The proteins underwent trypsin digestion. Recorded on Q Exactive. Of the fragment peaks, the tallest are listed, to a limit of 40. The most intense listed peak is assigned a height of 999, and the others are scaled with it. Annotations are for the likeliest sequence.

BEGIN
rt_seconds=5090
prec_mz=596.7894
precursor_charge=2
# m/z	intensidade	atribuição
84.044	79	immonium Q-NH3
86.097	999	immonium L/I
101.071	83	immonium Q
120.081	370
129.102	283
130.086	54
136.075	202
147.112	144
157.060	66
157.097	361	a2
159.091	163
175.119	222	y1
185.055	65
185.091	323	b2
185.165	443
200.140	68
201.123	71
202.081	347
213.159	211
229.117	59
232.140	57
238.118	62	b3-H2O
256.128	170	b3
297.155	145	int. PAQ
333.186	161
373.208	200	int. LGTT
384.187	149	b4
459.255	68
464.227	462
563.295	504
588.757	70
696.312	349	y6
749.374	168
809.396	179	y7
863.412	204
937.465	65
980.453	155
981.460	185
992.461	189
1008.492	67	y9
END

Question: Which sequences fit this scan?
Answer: SPAQLGTTMMR (probable, 90%)